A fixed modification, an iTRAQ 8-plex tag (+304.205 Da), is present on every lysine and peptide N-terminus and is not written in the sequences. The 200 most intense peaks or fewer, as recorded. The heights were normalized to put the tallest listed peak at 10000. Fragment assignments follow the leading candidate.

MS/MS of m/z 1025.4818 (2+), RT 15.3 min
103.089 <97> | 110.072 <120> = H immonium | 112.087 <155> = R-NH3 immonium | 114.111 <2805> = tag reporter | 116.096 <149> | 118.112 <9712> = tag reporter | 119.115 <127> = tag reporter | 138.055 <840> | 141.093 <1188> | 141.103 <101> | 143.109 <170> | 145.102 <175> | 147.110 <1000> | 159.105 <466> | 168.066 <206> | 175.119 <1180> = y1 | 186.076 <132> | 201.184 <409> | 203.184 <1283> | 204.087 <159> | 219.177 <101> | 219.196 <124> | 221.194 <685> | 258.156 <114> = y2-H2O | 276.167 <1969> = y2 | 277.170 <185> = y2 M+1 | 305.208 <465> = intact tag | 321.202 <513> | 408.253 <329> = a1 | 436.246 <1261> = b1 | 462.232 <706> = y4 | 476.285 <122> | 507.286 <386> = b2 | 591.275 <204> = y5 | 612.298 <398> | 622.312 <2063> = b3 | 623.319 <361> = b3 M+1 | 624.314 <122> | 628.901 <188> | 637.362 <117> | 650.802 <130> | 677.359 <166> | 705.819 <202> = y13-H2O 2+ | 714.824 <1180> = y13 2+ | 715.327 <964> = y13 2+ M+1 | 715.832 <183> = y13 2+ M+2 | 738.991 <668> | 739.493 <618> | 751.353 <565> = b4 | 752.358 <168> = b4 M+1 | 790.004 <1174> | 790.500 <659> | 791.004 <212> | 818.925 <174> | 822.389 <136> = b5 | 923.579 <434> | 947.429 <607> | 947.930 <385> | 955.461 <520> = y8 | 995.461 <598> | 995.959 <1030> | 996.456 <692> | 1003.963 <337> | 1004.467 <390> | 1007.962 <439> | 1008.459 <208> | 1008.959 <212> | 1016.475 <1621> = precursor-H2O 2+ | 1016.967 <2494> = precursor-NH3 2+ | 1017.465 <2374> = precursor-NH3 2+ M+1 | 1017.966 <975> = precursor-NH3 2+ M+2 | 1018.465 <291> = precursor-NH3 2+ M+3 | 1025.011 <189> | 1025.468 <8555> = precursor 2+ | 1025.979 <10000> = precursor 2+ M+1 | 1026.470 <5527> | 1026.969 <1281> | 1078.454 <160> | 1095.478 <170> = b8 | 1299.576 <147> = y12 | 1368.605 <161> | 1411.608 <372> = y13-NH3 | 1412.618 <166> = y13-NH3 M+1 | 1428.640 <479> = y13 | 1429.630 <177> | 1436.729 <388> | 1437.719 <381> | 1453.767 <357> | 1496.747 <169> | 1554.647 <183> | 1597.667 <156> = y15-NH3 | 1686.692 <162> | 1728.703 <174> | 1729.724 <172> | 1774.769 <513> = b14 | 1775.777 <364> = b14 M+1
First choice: MADEAGSEAHREGETR, 0.99
Modified residues: only the fixed ones
Molecular formula: C74[13C]7H132N27[15N]O32S
Calculated mass: 2048.9488 Da
Precursor mass error: +0.1 ppm
Share of listed intensity explained: 67%
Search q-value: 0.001
Observed mass: 2048.949 Da
Residues the ladder does not order: G6-E8, A9-R11, G13-E14

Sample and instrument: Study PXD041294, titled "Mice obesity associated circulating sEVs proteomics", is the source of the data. Sample details: organism: Mus musculus; strain: C57BL/6; material: circulating small extracellular vesicles from blood; extract: ultracentrifugation-purified small extracellular vesicles, tryptic peptides; diet: control diet and high fat diet samples mixed (iTRAQ). The protease here was trypsin. Measured on Q Exactive.